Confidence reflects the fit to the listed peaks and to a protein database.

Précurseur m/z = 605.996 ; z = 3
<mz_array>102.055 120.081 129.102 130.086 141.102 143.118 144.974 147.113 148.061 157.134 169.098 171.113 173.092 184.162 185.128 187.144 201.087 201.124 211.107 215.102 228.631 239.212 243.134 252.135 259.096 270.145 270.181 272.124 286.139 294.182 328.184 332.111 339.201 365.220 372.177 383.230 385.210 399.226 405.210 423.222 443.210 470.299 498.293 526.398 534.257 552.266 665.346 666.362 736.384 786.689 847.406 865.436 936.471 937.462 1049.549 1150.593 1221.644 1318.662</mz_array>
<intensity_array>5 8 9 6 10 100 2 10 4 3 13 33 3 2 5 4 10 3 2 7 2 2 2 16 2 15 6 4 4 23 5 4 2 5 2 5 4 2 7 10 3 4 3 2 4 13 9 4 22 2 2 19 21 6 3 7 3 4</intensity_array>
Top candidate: GIVDLPATLAEALEEFK (confidence 99%)
Explained intensity: 86%; Bonds covered: 15 of 16; Protein match: Glutamine synthetase (glnA, P12425); Stretches of unproven order: G1-I2
Peak labels:
102.055,immonium E
120.081,immonium F
129.102,y1-H2O
130.086,y1-NH3
141.102,int(PA-CO)
143.118,a2
147.113,y1
157.134,int(LA-CO)
169.098,int(PA)
171.113,b2
173.092,int(AT)
185.128,int(LA)
201.087,int(AE)
215.102,int(VD)
243.134,int(LE)
252.135,int(PAT-H2O)
270.145,int(PAT)
270.181,b3
272.124,int(AEA)
294.182,y2
372.177,int(LEE)
383.230,int(LPAT)
385.210,b4
405.210,y3-H2O
423.222,y3
470.299,a5
498.293,b5
534.257,y4-H2O
552.266,y4
665.346,y5
736.384,y6
847.406,y7-H2O
865.436,y7
936.471,y8
1049.549,y9
1150.593,y10
1221.644,y11

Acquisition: In terms of species, the sample is from Bacillus subtilis subsp. subtilis str. 168. Conditions of this sample: strain: 168. Digestion of the proteins employed trypsin. Recorded on Q Exactive.